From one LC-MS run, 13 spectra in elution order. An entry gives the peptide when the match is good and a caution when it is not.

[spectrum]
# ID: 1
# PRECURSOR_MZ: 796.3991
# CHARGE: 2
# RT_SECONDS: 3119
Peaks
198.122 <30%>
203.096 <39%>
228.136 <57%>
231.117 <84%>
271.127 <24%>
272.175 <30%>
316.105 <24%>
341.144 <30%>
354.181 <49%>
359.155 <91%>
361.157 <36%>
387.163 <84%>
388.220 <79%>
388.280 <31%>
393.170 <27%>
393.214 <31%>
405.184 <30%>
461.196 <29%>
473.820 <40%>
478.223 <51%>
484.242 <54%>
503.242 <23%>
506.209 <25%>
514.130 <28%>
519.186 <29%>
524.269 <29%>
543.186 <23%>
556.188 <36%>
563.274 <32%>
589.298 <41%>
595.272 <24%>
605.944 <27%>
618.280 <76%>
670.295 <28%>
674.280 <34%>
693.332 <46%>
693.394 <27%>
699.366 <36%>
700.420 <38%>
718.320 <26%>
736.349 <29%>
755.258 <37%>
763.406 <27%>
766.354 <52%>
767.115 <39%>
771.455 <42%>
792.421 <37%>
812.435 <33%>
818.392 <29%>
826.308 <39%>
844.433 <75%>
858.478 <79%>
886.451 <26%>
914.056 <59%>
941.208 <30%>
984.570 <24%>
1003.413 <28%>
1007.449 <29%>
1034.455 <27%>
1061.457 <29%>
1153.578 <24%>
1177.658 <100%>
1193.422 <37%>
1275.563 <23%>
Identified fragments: 341.144 = b_3-H2O, 359.155 = b_3, 388.220 = y_4, 858.478 = y_9
Best candidate: TEQFEVSVNVAPGSK, uncertain, 60%
Neutral mass: 1590.784 Da

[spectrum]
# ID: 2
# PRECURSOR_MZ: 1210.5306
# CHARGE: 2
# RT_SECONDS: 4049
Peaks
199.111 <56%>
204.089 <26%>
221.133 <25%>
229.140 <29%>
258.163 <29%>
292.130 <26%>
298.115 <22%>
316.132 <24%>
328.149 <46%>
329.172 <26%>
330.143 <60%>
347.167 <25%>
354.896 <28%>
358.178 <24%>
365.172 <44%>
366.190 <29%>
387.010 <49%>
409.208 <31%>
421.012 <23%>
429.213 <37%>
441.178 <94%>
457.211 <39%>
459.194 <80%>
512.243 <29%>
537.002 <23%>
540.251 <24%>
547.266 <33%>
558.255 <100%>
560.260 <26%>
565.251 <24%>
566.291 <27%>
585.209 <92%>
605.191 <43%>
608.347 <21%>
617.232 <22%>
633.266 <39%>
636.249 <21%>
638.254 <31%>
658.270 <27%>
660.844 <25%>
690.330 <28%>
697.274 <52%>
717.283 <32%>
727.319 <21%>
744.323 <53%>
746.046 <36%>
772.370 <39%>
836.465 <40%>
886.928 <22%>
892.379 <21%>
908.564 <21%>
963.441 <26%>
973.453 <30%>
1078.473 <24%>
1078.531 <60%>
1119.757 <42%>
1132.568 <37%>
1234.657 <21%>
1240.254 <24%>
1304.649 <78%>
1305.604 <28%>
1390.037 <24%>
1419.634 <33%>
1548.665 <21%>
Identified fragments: 199.111 = a_2, 328.149 = b_3, 441.178 = b_4-H2O, 459.194 = b_4, 540.251 = b_5-H2O, 558.255 = b_5, 608.347 = y_5, 963.441 = y_8-H2O, 1419.634 = y_12, 1548.665 = y_13
Best candidate: EPTMVWQEDPEPEDENLYAK, probable, 90%
Share of listed intensity explained: 22%
Neutral mass: 2419.047 Da
Order not fixed by the main ion series: E1-T3, W6-Q7, D9-E15, N16-K20

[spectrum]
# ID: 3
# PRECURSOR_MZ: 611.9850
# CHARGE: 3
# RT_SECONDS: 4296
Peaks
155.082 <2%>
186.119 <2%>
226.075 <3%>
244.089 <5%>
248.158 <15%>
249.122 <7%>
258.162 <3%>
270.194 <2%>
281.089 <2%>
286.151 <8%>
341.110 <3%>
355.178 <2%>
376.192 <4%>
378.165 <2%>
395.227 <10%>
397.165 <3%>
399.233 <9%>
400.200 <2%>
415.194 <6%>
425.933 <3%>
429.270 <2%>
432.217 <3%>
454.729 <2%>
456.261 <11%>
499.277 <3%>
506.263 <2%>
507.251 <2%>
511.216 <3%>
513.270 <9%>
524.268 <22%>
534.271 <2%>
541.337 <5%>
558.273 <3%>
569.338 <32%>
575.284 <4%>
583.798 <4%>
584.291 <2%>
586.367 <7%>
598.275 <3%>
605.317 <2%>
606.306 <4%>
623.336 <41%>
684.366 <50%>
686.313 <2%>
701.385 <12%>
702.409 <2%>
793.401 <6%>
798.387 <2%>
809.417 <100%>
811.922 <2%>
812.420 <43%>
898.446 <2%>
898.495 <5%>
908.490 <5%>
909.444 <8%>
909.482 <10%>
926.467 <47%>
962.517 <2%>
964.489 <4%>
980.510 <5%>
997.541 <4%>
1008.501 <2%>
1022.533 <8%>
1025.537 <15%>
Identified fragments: 244.089 = internal-DQ, 248.158 = y_2, 249.122 = internal-FT, 270.194 = b_2, 286.151 = internal-VW, 378.165 = internal-EFT, 395.227 = y_3, 399.233 = b_3, 415.194 = internal-WVE, 454.729 = b_8-H2O^2, 456.261 = b_4, 506.263 = y_4-H2O, 507.251 = y_4-NH3, 513.270 = b_9^2, 524.268 = y_4, 569.338 = b_5, 606.306 = b_10^2, 623.336 = y_5, 684.366 = b_6, 809.417 = y_6, 812.420 = b_7, 908.490 = y_7, 909.444 = b_8-NH3, 926.467 = b_8, 997.541 = a_9, 1008.501 = b_9-NH3, 1022.533 = y_8, 1025.537 = b_9
Best candidate: RIEGLDQNVWVEFTK, secure, 99%
Share of listed intensity explained: 79%
Neutral mass: 1832.933 Da
Order not fixed by the main ion series: R1-I2, T14-K15

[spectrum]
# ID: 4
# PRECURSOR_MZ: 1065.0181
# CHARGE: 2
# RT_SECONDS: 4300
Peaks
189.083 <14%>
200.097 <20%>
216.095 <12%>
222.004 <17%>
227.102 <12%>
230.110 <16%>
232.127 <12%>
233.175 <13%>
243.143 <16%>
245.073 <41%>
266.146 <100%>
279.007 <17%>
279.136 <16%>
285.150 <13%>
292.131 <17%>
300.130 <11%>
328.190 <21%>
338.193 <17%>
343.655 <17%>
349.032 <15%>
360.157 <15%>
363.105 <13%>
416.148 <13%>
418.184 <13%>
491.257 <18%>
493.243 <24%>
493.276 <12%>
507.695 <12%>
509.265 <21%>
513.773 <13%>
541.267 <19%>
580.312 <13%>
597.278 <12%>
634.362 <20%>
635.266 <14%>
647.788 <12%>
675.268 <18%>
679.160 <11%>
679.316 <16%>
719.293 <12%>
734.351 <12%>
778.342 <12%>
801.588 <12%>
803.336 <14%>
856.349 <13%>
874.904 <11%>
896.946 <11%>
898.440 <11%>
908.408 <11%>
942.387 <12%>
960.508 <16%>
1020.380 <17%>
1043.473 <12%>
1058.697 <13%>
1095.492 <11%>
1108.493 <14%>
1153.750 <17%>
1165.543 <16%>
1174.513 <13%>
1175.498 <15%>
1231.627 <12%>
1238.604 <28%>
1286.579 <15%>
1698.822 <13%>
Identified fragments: 266.146 = b_3, 491.257 = b_6, 896.946 = y_18^2, 1165.543 = b_14
Best candidate: APPAPGAVSGSSGEVDELFDVK, uncertain, 60%
Neutral mass: 2128.022 Da

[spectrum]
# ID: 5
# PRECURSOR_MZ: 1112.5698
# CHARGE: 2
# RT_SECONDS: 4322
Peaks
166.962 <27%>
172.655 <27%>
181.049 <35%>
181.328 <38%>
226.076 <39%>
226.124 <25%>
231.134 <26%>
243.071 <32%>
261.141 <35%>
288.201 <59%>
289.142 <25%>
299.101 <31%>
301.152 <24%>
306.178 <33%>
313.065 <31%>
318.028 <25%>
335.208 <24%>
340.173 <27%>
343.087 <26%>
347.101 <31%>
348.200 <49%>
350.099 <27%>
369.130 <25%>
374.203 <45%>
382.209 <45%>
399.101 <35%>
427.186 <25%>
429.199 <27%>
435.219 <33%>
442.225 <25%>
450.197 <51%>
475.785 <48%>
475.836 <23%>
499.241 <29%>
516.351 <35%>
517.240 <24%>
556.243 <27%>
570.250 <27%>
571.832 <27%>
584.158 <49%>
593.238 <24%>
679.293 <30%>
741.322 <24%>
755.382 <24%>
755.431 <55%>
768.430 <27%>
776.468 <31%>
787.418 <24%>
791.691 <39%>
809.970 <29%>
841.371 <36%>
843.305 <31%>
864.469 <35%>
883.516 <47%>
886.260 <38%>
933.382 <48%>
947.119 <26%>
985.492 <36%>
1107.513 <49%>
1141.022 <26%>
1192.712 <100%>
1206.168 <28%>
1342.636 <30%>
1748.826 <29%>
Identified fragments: 288.201 = y_2, 450.197 = b_4-H2O, 556.243 = b_10-H2O^2, 755.431 = y_7, 883.516 = y_8, 1192.712 = y_11
Best candidate: [Gln->pyro-Glu]-QLNEQPDHSPLVQPGLAELR, uncertain, 60%
Neutral mass: 2223.125 Da

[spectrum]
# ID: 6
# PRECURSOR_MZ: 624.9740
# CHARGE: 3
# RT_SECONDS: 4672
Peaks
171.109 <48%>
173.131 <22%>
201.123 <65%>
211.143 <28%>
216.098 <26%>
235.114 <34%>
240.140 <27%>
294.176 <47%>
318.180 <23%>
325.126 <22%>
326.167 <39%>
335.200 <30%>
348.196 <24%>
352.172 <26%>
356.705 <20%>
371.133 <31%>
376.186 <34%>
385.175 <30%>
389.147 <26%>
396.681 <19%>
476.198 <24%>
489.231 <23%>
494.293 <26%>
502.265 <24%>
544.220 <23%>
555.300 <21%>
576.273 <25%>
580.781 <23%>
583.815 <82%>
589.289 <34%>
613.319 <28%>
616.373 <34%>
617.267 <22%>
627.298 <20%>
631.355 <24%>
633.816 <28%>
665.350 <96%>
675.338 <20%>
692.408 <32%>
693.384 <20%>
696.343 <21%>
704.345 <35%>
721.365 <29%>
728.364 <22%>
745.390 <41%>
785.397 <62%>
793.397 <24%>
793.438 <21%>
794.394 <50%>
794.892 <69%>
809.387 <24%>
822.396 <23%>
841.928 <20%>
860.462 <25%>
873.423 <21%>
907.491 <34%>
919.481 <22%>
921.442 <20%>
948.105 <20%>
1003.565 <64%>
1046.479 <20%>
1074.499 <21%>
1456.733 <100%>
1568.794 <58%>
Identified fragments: 294.176 = y_2, 494.293 = y_4, 544.220 = b_5, 555.300 = y_9^2, 583.815 = y_10^2, 631.355 = y_5, 665.350 = y_11^2, 721.365 = y_12-NH3^2, 785.397 = y_13-H2O^2, 794.394 = y_13^2, 794.892 = y_13^2 M+1, 841.928 = y_14-H2O^2
Best candidate: GDLEEYGHDLLHTVFK, probable, 90%
Share of listed intensity explained: 26%
Neutral mass: 1871.900 Da
Order not fixed by the main ion series: G1-L3, H8-L11, T13-V14, F15-K16

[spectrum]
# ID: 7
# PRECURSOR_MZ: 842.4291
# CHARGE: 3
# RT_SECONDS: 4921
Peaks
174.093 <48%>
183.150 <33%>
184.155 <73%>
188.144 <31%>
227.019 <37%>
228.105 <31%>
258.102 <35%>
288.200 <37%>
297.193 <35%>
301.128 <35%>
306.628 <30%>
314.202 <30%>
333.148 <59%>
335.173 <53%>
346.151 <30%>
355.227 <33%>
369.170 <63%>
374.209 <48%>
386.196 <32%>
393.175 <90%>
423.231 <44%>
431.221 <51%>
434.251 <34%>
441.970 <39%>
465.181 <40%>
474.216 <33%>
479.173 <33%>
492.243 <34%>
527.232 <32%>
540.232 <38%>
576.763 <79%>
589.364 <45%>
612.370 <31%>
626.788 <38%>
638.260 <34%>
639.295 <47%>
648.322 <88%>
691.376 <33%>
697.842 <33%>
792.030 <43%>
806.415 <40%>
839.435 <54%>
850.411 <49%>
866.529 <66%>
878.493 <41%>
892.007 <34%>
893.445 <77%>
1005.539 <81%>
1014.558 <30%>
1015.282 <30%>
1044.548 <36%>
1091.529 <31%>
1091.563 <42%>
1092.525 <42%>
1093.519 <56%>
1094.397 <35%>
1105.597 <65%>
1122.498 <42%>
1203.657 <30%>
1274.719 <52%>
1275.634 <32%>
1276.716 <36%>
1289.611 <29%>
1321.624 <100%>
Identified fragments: 335.173 = y_3, 369.170 = b_7^2, 434.251 = y_4, 638.260 = b_6, 691.376 = y_7, 850.411 = b_8, 1005.539 = y_10, 1203.657 = y_12, 1274.719 = y_13
Best candidate: DRDHGGVLWNTAVVISNSGLVMGK, probable, 90%
Share of listed intensity explained: 15%
Neutral mass: 2524.265 Da
Order not fixed by the main ion series: D1-G6, W9-T11, I15-N17, S18-L20, M22-K24

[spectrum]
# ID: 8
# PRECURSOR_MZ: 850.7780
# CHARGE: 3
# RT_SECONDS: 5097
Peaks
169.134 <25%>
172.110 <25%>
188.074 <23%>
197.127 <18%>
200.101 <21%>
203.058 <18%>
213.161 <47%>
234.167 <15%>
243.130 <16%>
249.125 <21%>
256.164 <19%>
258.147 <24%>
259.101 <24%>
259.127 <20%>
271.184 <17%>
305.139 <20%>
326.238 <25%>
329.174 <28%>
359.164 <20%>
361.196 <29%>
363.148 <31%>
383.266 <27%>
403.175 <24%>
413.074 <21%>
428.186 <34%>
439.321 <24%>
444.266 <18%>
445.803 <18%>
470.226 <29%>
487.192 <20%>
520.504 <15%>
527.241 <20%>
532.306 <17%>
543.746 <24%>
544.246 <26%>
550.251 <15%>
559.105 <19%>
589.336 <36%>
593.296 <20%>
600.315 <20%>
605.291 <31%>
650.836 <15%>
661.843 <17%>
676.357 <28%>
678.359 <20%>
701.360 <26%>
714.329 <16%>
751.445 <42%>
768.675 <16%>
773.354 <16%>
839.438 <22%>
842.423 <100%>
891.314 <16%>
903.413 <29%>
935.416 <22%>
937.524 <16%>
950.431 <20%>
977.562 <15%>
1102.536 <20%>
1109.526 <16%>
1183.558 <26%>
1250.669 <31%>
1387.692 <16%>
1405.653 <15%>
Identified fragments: 329.174 = b_6^2, 544.246 = b_5, 650.836 = b_12^2, 751.445 = y_7, 842.423 = b_8, 937.524 = y_8, 1250.669 = y_12
Best candidate: HATFSIANPVYVGNAAWAHILAAR, probable, 90%
Share of listed intensity explained: 17%
Neutral mass: 2549.312 Da
Order not fixed by the main ion series: H1-S5, A7-N8, P9-V12, G13-A16, A18-R24

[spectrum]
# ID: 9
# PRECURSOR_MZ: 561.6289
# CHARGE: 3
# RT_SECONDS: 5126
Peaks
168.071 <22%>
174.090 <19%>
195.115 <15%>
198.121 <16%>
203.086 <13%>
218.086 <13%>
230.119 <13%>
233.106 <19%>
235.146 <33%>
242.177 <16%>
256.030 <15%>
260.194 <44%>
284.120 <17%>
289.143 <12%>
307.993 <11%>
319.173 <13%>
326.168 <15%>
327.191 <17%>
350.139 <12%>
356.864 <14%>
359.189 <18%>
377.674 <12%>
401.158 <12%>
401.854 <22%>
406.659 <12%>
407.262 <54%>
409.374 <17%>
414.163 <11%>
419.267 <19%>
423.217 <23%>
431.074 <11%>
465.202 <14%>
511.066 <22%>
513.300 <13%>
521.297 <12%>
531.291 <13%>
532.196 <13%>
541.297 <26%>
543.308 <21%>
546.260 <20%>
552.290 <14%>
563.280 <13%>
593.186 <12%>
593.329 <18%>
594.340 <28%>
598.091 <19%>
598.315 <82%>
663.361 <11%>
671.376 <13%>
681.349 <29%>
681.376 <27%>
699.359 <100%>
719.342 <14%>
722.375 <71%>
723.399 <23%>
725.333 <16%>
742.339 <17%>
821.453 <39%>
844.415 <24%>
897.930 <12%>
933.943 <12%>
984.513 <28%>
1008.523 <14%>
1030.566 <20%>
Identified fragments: 260.194 = y_2, 359.189 = internal-SLGT, 407.262 = y_3, 513.300 = a_5, 541.297 = b_5, 563.280 = y_9-NH3^2, 593.329 = y_4, 598.315 = b_6, 681.349 = b_7-H2O, 699.359 = b_7, 722.375 = y_5, 821.453 = y_6, 844.415 = b_8-H2O, 984.513 = y_7
Best candidate: KPDSLGTYVEWFLK, secure, 99%
Share of listed intensity explained: 41%
Neutral mass: 1681.865 Da
Order not fixed by the main ion series: K1-L5, L13-K14

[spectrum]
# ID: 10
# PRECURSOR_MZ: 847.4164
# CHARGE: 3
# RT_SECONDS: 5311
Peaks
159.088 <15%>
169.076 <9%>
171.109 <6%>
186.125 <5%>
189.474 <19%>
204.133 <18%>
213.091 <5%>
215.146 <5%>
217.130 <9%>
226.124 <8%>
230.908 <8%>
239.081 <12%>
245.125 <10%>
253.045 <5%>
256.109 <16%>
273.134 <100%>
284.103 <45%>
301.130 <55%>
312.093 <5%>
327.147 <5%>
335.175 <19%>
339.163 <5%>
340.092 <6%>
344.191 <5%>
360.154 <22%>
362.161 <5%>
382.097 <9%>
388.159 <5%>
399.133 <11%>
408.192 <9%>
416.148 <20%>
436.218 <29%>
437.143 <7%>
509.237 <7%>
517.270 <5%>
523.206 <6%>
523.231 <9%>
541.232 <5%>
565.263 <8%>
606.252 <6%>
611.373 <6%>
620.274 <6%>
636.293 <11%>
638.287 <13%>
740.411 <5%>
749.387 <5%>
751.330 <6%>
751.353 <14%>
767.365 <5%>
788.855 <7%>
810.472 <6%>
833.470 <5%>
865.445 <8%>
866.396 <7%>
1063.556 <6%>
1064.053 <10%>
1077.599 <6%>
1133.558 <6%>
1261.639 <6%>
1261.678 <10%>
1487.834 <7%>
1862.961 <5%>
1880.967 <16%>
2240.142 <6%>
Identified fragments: 186.125 = y_2-H2O, 204.133 = y_2, 245.125 = internal-PF, 273.134 = a_2, 284.103 = b_2-NH3, 301.130 = b_2, 335.175 = y_3, 360.154 = internal-DPF, 388.159 = a_3, 399.133 = b_3-NH3, 408.192 = internal-PFY, 436.218 = y_4, 509.237 = internal-PFYT, 565.263 = y_5, 636.293 = y_6, 749.387 = y_7, 1261.639 = y_12, 1487.834 = y_14, 1862.961 = y_17-H2O, 1880.967 = y_17, 2240.142 = y_20
Best candidate: NWDPFYTEILGRPTTLAETMGK, probable, 90%
Share of listed intensity explained: 54%
Neutral mass: 2539.227 Da
Order not fixed by the main ion series: N1-W2, D3-F5, Y6-E8, G11-T15, G21-K22

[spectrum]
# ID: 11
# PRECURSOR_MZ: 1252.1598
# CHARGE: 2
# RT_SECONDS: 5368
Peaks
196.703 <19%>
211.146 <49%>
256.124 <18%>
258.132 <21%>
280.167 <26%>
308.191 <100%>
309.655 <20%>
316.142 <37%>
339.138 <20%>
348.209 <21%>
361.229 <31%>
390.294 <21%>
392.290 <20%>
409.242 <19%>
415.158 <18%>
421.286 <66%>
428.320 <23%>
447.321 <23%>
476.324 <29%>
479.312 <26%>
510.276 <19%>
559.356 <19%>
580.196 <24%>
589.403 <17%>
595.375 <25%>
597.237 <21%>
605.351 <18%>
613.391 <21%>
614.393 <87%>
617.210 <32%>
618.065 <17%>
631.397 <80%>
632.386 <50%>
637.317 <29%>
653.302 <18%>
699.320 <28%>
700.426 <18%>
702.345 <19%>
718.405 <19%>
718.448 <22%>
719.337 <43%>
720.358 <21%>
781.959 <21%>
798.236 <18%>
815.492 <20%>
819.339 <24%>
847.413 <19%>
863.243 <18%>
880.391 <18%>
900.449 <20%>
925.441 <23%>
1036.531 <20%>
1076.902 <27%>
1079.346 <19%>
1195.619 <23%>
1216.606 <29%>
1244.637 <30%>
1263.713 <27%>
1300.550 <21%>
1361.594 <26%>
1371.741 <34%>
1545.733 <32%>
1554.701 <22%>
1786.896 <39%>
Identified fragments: 211.146 = b_2, 308.191 = b_3, 421.286 = b_4, 700.426 = b_7-H2O, 718.448 = b_7, 719.337 = y_7, 815.492 = b_8, 1195.619 = y_25^2, 1371.741 = y_15
Best candidate: LPPLPVTPGMEGAGVVVAVGEGVSDR, probable, 90%
Share of listed intensity explained: 21%
Neutral mass: 2502.305 Da
Order not fixed by the main ion series: P5-T7, G9-E11, G12-V19, G20-R26

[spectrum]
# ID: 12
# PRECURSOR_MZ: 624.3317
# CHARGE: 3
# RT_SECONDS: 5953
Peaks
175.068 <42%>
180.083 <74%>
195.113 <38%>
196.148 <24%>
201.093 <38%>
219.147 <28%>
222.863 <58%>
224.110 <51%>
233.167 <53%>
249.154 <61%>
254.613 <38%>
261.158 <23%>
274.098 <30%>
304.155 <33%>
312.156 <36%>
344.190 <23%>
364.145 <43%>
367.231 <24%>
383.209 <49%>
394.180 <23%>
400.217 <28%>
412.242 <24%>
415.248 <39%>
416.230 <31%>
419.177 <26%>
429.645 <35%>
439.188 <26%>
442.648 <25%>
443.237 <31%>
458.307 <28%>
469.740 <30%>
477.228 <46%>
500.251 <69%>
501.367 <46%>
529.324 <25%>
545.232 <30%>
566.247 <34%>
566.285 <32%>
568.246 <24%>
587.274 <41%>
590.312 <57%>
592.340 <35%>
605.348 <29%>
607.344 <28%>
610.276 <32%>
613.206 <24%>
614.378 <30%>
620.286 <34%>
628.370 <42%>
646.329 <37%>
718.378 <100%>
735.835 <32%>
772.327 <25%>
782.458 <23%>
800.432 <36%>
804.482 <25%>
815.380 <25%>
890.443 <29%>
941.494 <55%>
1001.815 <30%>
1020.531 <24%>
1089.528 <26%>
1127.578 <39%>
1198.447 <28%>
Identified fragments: 261.158 = y_2, 364.145 = b_3, 477.228 = b_4, 590.312 = b_5, 718.378 = b_6
Best candidate: FTDLIQLVEFYQLNK, probable, 90%
Share of listed intensity explained: 12%
Neutral mass: 1869.973 Da
Order not fixed by the main ion series: F1-D3, L7-L13, N14-K15

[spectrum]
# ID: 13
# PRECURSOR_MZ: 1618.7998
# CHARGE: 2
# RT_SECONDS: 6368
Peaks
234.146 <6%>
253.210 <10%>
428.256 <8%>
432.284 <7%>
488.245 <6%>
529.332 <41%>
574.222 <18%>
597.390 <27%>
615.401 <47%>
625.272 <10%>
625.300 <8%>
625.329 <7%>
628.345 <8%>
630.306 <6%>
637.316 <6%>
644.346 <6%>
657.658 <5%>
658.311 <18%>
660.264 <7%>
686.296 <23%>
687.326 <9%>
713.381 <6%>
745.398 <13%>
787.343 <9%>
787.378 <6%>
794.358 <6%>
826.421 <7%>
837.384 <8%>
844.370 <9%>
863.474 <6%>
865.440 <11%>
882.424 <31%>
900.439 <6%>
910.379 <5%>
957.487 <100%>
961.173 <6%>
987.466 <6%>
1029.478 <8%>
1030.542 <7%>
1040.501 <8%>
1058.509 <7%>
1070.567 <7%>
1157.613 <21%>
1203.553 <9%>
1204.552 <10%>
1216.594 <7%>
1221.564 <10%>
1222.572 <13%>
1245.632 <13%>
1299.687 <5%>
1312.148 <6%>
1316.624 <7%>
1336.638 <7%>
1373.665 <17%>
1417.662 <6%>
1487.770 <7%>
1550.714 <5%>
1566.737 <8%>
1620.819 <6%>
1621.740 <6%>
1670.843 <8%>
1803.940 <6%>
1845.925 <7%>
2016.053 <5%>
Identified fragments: 234.146 = y_2, 432.284 = y_4, 529.332 = y_5, 686.296 = b_7, 745.398 = y_7, 787.343 = b_8, 882.424 = b_9-H2O, 900.439 = b_9, 957.487 = y_9, 987.466 = b_10, 1040.501 = b_11-H2O, 1058.509 = b_11, 1070.567 = y_10, 1157.613 = y_11, 1203.553 = b_12-H2O, 1204.552 = b_12-H2O M+1, 1221.564 = b_12, 1222.572 = b_12 M+1, 1316.624 = b_13-H2O, 1373.665 = y_13, 1417.662 = b_14-H2O, 1566.737 = b_15, 1845.925 = b_18-H2O, 2016.053 = y_19
Best candidate: GGVDDEITLSAYITMALLESSLPDTDPVVSK, secure, 99%
Share of listed intensity explained: 51%
Neutral mass: 3235.585 Da
Order not fixed by the main ion series: G1-I7, I13-M15, A16-L18, E19-S20, P23-D24, T25-D26, S30-K31

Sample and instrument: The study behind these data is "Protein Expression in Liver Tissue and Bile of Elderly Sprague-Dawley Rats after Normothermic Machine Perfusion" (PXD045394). Material from Rattus norvegicus was analysed. Sample conditions: strain: Sprague-Dawley; material: liver tissue. Digested with trypsin. Source instrument: impact II.